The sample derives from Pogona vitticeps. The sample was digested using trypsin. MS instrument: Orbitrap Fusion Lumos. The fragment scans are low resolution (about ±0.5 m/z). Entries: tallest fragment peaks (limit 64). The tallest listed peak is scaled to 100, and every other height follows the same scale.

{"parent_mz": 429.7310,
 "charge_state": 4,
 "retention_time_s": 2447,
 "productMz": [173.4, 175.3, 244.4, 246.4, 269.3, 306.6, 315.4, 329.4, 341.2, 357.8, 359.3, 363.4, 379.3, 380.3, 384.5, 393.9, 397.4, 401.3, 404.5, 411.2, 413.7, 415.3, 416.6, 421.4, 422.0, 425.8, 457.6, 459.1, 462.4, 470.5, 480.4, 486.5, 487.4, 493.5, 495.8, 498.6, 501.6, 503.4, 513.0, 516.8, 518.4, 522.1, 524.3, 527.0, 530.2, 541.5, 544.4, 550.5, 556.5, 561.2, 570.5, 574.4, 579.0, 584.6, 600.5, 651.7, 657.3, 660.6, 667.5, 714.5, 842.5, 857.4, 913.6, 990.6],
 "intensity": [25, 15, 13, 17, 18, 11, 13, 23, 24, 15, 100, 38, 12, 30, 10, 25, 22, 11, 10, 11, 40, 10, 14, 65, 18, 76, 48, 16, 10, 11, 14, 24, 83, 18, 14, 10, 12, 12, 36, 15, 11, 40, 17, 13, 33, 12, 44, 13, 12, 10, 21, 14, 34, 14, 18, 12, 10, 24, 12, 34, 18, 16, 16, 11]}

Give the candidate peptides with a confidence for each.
{"KMHYNEAQNIKLAR": 0.99}

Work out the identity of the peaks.
175.3 y1+, 244.4 y4++, 246.4 y2+, 357.8 y6++, 359.3 y3+, 379.3 b3-H2O+, 397.4 b3+, 422.0 y7++, 457.6 y8++, 487.4 y4+, 522.1 y9++, 530.2 y13+++, 579.0 y10++, 600.5 y5+, 657.3 b5-NH3+, 660.6 y11++, 714.5 y6+, 842.5 y7+, 913.6 y8+